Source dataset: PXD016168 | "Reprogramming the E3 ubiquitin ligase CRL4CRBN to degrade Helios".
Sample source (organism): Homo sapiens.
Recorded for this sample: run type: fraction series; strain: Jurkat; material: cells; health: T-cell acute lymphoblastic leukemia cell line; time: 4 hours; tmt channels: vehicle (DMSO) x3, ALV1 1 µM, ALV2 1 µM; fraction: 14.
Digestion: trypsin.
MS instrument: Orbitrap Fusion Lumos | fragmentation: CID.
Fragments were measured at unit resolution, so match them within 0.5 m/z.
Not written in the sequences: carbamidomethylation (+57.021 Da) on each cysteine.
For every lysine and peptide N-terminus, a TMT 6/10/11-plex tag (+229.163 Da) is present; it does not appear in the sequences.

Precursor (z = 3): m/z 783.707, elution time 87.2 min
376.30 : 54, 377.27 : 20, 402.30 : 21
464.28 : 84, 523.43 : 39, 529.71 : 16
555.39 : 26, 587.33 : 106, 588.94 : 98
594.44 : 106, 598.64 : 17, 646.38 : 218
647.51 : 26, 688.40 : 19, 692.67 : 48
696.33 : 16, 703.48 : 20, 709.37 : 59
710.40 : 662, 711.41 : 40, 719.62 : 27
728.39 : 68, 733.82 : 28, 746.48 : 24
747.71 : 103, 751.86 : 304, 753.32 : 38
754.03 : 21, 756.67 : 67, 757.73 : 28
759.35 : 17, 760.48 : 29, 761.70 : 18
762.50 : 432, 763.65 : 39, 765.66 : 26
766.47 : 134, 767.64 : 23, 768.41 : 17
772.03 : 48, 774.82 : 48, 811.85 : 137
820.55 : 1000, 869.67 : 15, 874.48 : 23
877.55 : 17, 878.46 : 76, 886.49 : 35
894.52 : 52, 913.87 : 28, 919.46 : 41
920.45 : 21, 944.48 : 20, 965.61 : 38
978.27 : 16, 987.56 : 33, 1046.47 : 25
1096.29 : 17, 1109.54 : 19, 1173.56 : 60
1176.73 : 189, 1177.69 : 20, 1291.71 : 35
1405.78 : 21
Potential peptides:
#1 M[Oxidation]W[Dioxidation]DPHNDPNAQGDAFK | 0.85
Modified residues: oxidation on M1 and dioxidation on W2 | Elemental formula: C96[13C]8H151N25[15N]2O33S | Calculated mass: 2348.0897 Da | Intensity explained: 61% | Backbone bonds with an ion: 12 of 15 | Taxon: Homo sapiens | Stretches of unproven order: M1-D3, P8-N9
Peak identities:
376.30 : 54 = y1, 377.27 : 20 = unknown, 402.30 : 21 = unknown
464.28 : 84 = unknown, 523.43 : 39 = y2, 529.71 : 16 = unknown
555.39 : 26 = unknown, 587.33 : 106 = b7^2+, 588.94 : 98 = y9^2+
594.44 : 106 = y3, 598.64 : 17 = unknown, 646.38 : 218 = y10^2+
647.51 : 26 = unknown, 688.40 : 19 = unknown, 692.67 : 48 = unknown
696.33 : 16 = unknown, 703.48 : 20 = y11^2+, 709.37 : 59 = y4
710.40 : 662 = b3, 711.41 : 40 = b3 isotope, 719.62 : 27 = unknown
728.39 : 68 = b10^2+, 733.82 : 28 = unknown, 746.48 : 24 = unknown
747.71 : 103 = unknown, 751.86 : 304 = unknown, 753.32 : 38 = unknown
754.03 : 21 = unknown, 756.67 : 67 = unknown, 757.73 : 28 = unknown
759.35 : 17 = unknown, 760.48 : 29 = unknown, 761.70 : 18 = unknown
762.50 : 432 = unknown, 763.65 : 39 = unknown, 765.66 : 26 = unknown
766.47 : 134 = y5, 767.64 : 23 = y5 isotope, 768.41 : 17 = unknown
772.03 : 48 = y12^2+, 774.82 : 48 = unknown, 811.85 : 137 = unknown
820.55 : 1000 = y13^2+, 869.67 : 15 = unknown, 874.48 : 23 = unknown
877.55 : 17 = unknown, 878.46 : 76 = unknown, 886.49 : 35 = unknown
894.52 : 52 = y6, 913.87 : 28 = b14^2+, 919.46 : 41 = unknown
920.45 : 21 = unknown, 944.48 : 20 = b5, 965.61 : 38 = y7
978.27 : 16 = unknown, 987.56 : 33 = unknown, 1046.47 : 25 = unknown
1096.29 : 17 = unknown, 1109.54 : 19 = unknown, 1173.56 : 60 = b7
1176.73 : 189 = y9, 1177.69 : 20 = y9 isotope, 1291.71 : 35 = y10
1405.78 : 21 = y11